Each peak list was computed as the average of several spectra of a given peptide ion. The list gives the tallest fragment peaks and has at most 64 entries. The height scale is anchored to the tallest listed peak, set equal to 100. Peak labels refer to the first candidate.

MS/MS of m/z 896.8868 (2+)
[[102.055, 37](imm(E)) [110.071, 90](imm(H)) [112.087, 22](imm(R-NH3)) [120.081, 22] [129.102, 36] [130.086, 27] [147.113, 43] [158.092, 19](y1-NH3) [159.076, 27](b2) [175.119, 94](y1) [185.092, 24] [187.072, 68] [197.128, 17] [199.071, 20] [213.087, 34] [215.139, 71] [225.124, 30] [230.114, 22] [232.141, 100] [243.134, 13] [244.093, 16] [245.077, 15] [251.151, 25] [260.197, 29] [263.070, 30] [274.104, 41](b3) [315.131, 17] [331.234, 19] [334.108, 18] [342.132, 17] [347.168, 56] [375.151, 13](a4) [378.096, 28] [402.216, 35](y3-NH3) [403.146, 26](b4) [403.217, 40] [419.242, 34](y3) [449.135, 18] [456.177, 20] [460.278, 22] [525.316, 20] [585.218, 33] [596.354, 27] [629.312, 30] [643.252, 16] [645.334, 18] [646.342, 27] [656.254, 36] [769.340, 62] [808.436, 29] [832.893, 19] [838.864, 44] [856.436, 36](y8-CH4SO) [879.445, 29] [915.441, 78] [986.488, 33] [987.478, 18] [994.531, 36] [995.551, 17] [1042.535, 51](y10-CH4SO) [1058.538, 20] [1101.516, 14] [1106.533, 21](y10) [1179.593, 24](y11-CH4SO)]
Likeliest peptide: TGDEM[Oxidation]HSVM[Oxidation]EAGPMLR
Confidence: 0.85
Alternative assignments: another sequence or form (prob. 0.15)
Monoisotopic mass: 1791.7590 Da | Explained intensity: 27% | From protein: Malate synthase G (glcB, P37330) | Organism: Escherichia coli | Order taken from the database: T1-G2, M5-H6, S7-P13, M14-L15

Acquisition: Material from Escherichia coli was analysed. Fragmentation = HCD.